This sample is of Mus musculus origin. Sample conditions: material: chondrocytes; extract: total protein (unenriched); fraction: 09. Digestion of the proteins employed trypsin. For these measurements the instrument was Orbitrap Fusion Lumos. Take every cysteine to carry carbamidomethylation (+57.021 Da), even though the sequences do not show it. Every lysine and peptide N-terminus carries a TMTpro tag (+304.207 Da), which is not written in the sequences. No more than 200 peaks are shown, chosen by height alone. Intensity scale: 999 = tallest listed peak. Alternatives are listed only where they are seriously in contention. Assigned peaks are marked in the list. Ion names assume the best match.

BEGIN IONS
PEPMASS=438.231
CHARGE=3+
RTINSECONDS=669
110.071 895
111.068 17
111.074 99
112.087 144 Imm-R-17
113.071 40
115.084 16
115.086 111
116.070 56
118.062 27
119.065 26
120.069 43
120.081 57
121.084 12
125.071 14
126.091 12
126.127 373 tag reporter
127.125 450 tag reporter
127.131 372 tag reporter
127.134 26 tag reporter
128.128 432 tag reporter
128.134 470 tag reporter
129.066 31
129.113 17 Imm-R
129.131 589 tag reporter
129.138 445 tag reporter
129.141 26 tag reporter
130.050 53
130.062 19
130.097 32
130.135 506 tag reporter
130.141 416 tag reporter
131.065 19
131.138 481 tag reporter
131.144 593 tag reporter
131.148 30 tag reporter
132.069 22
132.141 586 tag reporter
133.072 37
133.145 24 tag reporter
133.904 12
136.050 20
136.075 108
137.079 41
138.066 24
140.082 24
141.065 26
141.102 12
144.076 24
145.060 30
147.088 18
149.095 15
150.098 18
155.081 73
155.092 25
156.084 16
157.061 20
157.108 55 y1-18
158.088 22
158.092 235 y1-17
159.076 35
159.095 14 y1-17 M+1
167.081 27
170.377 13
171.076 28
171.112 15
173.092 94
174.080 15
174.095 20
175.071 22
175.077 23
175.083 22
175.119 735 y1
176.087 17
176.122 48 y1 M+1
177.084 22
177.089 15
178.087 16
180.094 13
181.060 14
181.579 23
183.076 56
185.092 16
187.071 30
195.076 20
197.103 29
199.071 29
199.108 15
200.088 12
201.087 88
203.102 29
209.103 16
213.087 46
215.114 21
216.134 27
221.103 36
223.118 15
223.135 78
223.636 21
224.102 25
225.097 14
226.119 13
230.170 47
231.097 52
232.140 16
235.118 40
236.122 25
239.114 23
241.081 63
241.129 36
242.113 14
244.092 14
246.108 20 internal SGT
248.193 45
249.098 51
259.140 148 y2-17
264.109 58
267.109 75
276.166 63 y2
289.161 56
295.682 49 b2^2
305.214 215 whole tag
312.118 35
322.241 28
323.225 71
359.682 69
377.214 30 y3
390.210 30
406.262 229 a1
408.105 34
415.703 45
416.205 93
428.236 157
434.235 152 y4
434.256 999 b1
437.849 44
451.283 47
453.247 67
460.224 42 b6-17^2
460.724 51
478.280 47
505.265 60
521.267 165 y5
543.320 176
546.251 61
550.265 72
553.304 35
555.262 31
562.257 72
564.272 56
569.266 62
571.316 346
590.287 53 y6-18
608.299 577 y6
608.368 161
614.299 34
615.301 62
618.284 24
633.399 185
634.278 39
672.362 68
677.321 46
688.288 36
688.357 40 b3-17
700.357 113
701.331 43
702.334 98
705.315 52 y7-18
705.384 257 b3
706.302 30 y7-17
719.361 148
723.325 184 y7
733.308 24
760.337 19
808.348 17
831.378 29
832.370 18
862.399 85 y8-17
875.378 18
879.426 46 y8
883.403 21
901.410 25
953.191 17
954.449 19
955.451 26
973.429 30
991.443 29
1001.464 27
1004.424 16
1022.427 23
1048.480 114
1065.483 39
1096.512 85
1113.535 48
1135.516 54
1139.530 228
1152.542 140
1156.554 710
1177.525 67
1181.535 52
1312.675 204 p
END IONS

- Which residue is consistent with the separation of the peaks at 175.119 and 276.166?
  A difference of 101.047 is observed; it matches threonine (T), residue mass 101.048.

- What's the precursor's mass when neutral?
  Neutral mass: 1311.671 Da; formula: (m/z − 1.00728) × 3.

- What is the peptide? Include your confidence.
  ERN[Deamidated]SSGTTR
Probability correct: 99%

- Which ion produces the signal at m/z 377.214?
  mz=377.214; ion=y3; description=the last 3 residues (TTR), charge 1+

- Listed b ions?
  b1, b2 and b3.

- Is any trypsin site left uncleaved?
  missed=1; after R2.